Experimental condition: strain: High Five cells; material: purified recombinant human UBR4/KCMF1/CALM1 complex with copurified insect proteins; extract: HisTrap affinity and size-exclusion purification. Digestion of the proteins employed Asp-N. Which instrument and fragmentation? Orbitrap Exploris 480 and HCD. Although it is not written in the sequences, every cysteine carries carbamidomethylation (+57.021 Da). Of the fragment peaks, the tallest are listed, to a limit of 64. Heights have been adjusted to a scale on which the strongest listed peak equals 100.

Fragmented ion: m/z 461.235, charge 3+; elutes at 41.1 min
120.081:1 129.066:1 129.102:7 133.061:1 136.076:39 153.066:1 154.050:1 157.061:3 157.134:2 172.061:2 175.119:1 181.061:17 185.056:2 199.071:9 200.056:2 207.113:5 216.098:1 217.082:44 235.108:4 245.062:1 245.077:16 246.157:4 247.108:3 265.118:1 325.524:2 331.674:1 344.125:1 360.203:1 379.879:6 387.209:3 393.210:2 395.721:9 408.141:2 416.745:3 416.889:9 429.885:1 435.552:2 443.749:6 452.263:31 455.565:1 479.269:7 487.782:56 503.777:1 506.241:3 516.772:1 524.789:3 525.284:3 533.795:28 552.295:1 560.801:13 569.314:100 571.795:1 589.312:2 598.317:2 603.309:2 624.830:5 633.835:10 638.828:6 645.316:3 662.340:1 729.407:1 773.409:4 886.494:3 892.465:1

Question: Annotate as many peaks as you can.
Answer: y9^2 at 569.31; y8^2 at 487.78; a2 at 217.08; Imm-Y at 136.08; y7^2 at 452.26; b2 at 245.08; y9-NH3^2 at 560.80; y10^2 at 633.84; y6^2 at 395.72; y8-NH3^2 at 479.27; y9^3 at 379.88; y7-NH3^2 at 443.75; YA-CO internal at 207.11; y10-H2O^2 at 624.83; y2 at 246.16; y6-NH3 at 773.41; YA internal at 235.11; y5-NH3 at 645.32; y4 at 506.24; y6-NH3^2 at 387.21; y7-NH3 at 886.49; y8^3 at 325.52; b3 at 408.14; y5^2 at 331.67; y5 at 662.34

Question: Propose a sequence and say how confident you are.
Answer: DEYALKRMERA - 99%